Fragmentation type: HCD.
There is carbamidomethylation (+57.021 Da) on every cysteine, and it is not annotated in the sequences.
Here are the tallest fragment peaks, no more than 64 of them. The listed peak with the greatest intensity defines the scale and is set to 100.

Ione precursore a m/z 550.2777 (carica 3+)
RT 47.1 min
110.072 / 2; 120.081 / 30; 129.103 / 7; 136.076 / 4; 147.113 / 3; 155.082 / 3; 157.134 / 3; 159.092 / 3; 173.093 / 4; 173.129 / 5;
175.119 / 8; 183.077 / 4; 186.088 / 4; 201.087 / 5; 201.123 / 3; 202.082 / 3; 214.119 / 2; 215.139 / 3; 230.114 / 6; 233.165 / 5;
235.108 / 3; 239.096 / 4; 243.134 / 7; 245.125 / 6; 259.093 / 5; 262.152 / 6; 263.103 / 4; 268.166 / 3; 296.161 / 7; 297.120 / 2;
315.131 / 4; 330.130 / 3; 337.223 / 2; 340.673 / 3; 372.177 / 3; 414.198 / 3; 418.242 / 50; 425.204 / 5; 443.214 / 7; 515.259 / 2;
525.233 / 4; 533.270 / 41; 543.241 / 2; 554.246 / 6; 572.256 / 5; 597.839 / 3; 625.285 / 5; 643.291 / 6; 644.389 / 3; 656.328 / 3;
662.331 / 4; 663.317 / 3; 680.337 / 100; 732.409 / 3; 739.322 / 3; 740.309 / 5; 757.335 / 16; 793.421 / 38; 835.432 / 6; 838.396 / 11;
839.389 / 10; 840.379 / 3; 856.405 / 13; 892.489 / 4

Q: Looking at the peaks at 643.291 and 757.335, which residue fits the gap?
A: Delta = 114.044; match: asparagine (N) (residue mass 114.043).

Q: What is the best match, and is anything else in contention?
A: {"EALEEANVLFDGVSR": "almost certain"}

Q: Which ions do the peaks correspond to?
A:
mz,ion
175.119,y1+
262.152,y2+
418.242,y4+
533.270,y5+
680.337,y6+
340.673,y6++
793.421,y7+
892.489,y8+
201.087,b2+
443.214,b4+
572.256,b5+
643.291,b6+
757.335,b7+
856.405,b8+
245.125,y2-NH3+
515.259,y5-H2O+
662.331,y6-H2O+
663.317,y6-NH3+
183.077,b2-H2O+
296.161,b3-H2O+
425.204,b4-H2O+
554.246,b5-H2O+
625.285,b6-H2O+
739.322,b7-H2O+
740.309,b7-NH3+
838.396,b8-H2O+
173.093,a2+
186.088,int. AN
214.119,int. NV
215.139,int. LE-CO
235.108,int. FD-CO
243.134,int. LE
259.093,int. EE
263.103,int. FD
297.120,int. EAN-H2O
315.131,int. EAN
330.130,int. EEA
372.177,int. LEE
414.198,int. EANV
120.081,Imm-F

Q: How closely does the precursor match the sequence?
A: Referenced to the computed m/z of 550.2774, the error is +0.5 ppm.